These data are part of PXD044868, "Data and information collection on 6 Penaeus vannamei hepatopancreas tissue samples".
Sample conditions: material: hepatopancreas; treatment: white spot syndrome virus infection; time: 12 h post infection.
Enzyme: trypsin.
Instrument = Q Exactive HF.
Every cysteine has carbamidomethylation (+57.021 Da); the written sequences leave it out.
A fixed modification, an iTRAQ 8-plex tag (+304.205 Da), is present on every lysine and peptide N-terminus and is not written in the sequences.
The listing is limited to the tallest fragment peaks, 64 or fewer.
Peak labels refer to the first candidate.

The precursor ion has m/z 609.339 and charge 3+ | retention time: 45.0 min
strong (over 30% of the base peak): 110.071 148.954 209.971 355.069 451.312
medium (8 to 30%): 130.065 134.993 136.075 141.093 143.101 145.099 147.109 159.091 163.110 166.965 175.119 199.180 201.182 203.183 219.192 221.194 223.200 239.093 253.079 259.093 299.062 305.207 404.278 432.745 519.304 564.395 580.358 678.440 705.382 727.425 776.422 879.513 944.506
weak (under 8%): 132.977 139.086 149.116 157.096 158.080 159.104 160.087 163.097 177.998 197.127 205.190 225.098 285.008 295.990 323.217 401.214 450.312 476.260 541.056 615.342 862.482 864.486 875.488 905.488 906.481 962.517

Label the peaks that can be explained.
| m/z | ion |
|---|---|
| 451.312 | y1 +K |
| 580.358 | y2 +E |
| 727.425 | y3 +F |
| 864.486 | y4 +H |
| 432.745 | y4^2 |
| 476.260 | y5^2 +S |
| 404.278 | b1 +V |
| 519.304 | b2 +D |
| 705.382 | b3 +W |
| 776.422 | b4 +A |
| 875.488 | b5 +V |
| 962.517 | b6 +S |
| 944.506 | b6-H2O |
| 110.071 | imm. H |
| 159.091 | imm. W |

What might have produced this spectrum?
VDWAVSHFEK
Match probability: 0.99

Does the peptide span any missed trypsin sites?
There are none.

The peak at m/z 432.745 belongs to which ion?
The ion y4^2 gives the peak at m/z 432.745; it corresponds to the last 4 residues (HFEK), charge 2+.